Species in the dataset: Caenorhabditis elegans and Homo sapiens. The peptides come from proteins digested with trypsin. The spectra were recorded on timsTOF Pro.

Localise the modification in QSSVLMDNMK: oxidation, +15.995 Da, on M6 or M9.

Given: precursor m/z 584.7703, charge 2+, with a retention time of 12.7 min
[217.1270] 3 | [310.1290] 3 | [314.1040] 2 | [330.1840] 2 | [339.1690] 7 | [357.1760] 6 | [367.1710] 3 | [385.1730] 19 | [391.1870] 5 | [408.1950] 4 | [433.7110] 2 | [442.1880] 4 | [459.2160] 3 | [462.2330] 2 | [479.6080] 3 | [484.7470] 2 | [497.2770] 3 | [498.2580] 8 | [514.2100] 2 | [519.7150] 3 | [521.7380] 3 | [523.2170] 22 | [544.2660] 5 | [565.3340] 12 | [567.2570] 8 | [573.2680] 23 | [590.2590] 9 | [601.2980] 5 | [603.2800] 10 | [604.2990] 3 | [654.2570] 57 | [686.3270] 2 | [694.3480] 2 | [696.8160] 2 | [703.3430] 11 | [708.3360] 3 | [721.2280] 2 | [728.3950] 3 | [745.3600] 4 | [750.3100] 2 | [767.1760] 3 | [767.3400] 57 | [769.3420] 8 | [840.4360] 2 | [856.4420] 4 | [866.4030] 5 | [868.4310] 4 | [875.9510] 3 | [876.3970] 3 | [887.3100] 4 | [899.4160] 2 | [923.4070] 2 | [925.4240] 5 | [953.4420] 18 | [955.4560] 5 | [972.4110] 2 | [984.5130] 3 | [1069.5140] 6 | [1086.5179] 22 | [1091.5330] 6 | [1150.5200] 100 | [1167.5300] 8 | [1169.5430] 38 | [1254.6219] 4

With the modification at M9, the peptide reads QSSVLMDNM[+15.9949]K. What is seen for y3 at 408.1950 and y4 at 523.2170 fits M9 and does not fit M6.

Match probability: 0.99
Interpreted peaks: b4-NH3 = 385.1730; y3 = 408.1950; y7++ = 433.7110; y4-CH4SO = 459.2160; b5-NH3 = 498.2580; y4 = 523.2170; y5-CH4SO = 590.2590; y5 = 654.2570; y6-CH4SO = 703.3430; y6-NH3 = 750.3100; y6 = 767.3400; y7 = 866.4030; y8 = 953.4420